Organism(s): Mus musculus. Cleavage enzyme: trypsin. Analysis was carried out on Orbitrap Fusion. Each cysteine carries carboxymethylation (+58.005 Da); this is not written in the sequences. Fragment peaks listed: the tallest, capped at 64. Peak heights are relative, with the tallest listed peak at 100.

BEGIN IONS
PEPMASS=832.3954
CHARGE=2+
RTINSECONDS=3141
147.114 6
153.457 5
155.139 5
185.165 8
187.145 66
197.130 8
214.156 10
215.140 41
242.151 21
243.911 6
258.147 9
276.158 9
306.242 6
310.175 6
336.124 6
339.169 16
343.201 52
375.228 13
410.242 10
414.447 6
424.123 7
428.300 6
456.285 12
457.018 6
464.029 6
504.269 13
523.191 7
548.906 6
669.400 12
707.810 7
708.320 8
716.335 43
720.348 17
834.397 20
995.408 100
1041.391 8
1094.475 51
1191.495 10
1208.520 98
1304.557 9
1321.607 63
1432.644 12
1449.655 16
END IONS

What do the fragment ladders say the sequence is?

The uncharged mass of the precursor at m/z 832.3954 (2+) is 1662.776 Da.

From a start of water plus a proton (19.018), the y ions read from the C-terminal end:
y1 147.114: +128.096 = K
y2 276.158: +129.044 = E
y3 375.228: +99.070 = V
y4 504.269: +129.041 = E
y6 720.348: +216.079 = maybe D + T, or E + S; order not shown
y7 834.397: +114.049 = N
y8 995.408: +161.011 = C(+58.01)
y9 1094.475: +99.067 = V
y10 1208.520: +114.045 = N
y11 1321.607: +113.087 = L/I
y12 1449.655: +128.048 = Q
Whole peptide (MH+) minus the last y ion: 214.13 = maybe L/I + T; order not shown

For the b series, read from the N-terminus and start from a proton (1.007):
b2 215.140: +214.133 = maybe L/I + T; order not shown
b3 343.201: +128.061 = Q
b4 456.285: +113.084 = L/I
b6 669.400: +213.115 = maybe G + R, or N + V; order not shown

That gives [gap 214.133]QLNVCN[gap 216.079]EVEK; these steps do not settle the rest. L stands for leucine or isoleucine, which have the same mass.

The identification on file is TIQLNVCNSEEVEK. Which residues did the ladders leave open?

214.133 Da is TI, whose residues add up to 214.132.
216.079 Da is SE, whose residues add up to 216.075.
Total: 1662.777 Da calculated, 1662.776 Da from the precursor.

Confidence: high, 99%
What each peak is:
  147.114 y1
  187.145 a2
  197.130 b2-H2O
  214.156 int. IQ-CO
  215.140 b2
  242.151 int. IQ
  258.147 y2-H2O
  276.158 y2
  343.201 b3
  375.228 y3
  456.285 b4
  504.269 y4
  669.400 b6
  716.335 y12-H2O++
  720.348 y6
  834.397 y7
  995.408 y8
  1094.475 y9
  1191.495 y10-NH3
  1208.520 y10
  1321.607 y11
  1432.644 y12-NH3
  1449.655 y12